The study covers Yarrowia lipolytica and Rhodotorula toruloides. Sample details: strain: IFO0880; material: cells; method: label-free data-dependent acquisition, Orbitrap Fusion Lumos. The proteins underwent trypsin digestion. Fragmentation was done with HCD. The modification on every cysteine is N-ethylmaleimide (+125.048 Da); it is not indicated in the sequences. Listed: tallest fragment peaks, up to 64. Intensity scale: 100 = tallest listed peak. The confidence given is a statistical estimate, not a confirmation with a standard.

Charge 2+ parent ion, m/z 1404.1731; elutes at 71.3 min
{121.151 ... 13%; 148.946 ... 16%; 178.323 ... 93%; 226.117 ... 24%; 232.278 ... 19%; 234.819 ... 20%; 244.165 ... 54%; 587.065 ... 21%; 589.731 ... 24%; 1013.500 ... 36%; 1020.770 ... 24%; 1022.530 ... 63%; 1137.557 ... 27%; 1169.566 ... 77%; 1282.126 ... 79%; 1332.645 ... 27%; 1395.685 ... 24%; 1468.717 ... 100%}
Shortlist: {"(ac)-TTPQPTNPNAQFPPHDPTAQFSFPK": "fairly confident, 90%"}
Modifications: acetylation on the N-terminus
Elemental formula: C128H183N33O39
Calculated mass: 2806.3351 Da
Matched intensity: 66%
Stretches of unproven order: P3-Q4, P5-N7, P8-F12, P13-H15, P17-F23, P24-K25
Peak assignments: 226.117 (int. PQ), 244.165 (y2), 1013.500 (y18^2+), 1022.530 (y9), 1137.557 (y10), 1169.566 (y21^2+), 1282.126 (y23^2+), 1332.645 (y24^2+), 1468.717 (y13)